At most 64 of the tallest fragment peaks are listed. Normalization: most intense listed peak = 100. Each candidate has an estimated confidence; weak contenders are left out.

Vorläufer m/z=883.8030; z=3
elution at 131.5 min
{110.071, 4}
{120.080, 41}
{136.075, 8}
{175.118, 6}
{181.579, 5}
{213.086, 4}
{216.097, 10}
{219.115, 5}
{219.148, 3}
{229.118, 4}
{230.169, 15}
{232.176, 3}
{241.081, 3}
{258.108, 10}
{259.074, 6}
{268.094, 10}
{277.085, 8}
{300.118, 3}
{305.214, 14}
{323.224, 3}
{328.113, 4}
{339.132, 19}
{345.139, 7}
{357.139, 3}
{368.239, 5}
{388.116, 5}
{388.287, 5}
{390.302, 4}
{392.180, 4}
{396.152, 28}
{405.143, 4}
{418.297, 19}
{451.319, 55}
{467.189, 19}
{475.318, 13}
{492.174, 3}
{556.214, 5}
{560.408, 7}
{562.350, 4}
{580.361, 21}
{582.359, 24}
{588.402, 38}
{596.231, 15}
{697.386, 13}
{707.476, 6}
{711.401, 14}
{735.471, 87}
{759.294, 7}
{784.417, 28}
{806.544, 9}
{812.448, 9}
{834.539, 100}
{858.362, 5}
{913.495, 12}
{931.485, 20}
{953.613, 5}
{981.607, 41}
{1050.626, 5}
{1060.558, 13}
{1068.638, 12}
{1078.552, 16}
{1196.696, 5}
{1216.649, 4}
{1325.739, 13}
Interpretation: [TMTpro]-LGLFVFSQEM[Oxidation]VFFSDMK[TMTpro] 99%
Modifications: a TMTpro tag on the N-terminus, oxidation on M10 and a TMTpro tag on K17 | Chemical formula: C112[13C]14H191N21[15N]4O32S2 | Intensity explained: 69% | Bonds covered: 15 of 16 | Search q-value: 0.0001 | From protein: Thrombospondin-1 (Thbs1, P35441) | Position in protein: 1148-1164 | Observed mass: 2648.387 Da
Matched peaks:
834.539: b5
735.471: b4
451.319: y1
981.607: b6
120.080: imm. F
588.402: b3
784.417: y4
582.359: y2
931.485: y5
418.297: b1
1078.552: y6
305.214: cleaved tag
475.318: b2
1325.739: b9
697.386: y3
1068.638: b7
258.108: int(QE)
216.097: int(SQ)
806.544: a5
277.085: int(EM[Oxidation])
560.408: a3
345.139: int(SQE)
707.476: a4
259.074: int(EM[Oxidation]-18)
1050.626: b7-18
953.613: a6
1196.696: b8
390.302: a1
405.143: int(QEM[Oxidation])
492.174: int(SQEM[Oxidation])

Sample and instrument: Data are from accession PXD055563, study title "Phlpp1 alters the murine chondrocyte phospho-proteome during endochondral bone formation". The analysed material came from Mus musculus. Experimental condition: material: chondrocytes; extract: total protein (unenriched); fraction: 11. For digestion, trypsin was used. Run on Orbitrap Fusion Lumos.